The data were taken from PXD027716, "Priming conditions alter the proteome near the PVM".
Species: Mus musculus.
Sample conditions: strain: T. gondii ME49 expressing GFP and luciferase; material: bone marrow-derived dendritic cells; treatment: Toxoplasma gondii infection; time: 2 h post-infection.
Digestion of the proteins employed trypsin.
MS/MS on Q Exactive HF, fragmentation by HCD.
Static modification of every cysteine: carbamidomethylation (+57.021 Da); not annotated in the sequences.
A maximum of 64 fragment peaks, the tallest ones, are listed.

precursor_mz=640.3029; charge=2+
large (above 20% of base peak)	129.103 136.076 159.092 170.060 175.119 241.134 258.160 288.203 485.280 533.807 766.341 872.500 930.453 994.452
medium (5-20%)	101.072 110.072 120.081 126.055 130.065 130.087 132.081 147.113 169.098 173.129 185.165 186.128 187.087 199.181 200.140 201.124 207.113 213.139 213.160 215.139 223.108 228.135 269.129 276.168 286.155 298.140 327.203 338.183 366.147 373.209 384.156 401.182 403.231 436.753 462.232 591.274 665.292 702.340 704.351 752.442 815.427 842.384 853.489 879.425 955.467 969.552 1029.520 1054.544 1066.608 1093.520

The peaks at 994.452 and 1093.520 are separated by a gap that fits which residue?
That is a gap of 99.068, so it matches valine (V) (residue mass 99.068).

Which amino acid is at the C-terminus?
Arginine, written R.

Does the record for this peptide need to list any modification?
Yes. What should be reported: oxidation on M6.

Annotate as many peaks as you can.
y(1) +R (175.119) | y(2) +I (288.203) | y(3) +D (403.231) | y(5) +M[Oxidation]D (665.292) | y(6) +T (766.341) | y(7) +L (879.425) | y(8) +D (994.452) | y(9) +V (1093.520) | b(2) +WV (286.155) | b(3) +D (401.182) | y(6)-CH4SO (702.340) | y(7)-CH4SO (815.427) | y(8)-CH4SO (930.453) | y(9)-CH4SO (1029.520) | a(2) (258.160) | imm W (159.092)

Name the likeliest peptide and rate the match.
1. WVDLTM[Oxidation]DDIR (near certain, 99%)